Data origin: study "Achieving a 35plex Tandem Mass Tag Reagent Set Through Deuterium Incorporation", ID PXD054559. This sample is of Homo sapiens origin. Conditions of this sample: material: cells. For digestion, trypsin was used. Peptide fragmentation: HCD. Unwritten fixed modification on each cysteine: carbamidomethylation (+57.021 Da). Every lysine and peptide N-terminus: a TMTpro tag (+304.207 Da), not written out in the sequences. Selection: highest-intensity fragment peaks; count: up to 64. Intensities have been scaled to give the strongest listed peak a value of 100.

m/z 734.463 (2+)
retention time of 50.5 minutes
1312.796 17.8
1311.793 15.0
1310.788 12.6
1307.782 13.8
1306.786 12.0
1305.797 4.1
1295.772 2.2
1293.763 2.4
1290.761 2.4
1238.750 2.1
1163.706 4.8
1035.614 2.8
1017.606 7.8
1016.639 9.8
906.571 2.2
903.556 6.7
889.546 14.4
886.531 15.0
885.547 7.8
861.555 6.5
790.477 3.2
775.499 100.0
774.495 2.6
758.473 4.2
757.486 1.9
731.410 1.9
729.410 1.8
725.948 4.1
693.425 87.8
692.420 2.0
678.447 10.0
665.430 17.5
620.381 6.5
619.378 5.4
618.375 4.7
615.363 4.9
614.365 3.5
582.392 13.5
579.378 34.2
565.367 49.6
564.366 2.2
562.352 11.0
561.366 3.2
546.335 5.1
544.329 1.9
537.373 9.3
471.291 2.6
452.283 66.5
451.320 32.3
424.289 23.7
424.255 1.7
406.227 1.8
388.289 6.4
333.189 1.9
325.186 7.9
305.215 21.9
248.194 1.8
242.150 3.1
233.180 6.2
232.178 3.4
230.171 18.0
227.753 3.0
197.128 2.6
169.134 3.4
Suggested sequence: FLQPVQK (firm, 99%)
Mods: only the fixed ones
Elemental formula: C57[13C]14H116N12[15N]4O16
Intensity explained: 73%
Bonds covered: 6 of 6
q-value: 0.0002
Protein: Protein transport protein Sec23A (SEC23A, Q15436)
Species: Homo sapiens
Neutral mass: 1466.911 Da
Ions assigned: 169.134 = internal PV-CO, 197.128 = internal PV, 242.150 = internal LQ, 305.215 = intact tag, 325.186 = internal QPV, 424.289 = a1, 451.320 = y1, 452.283 = b1, 537.373 = a2, 561.366 = y2-H2O, 562.352 = y2-NH3, 565.367 = b2, 579.378 = y2, 665.430 = a3, 678.447 = y3, 693.425 = b3, 725.948 = precursor-NH3 2+, 757.486 = y4-H2O, 758.473 = y4-NH3, 775.499 = y4, 790.477 = b4, 861.555 = a5, 886.531 = y5-NH3, 889.546 = b5, 903.556 = y5, 1016.639 = y6, 1017.606 = b6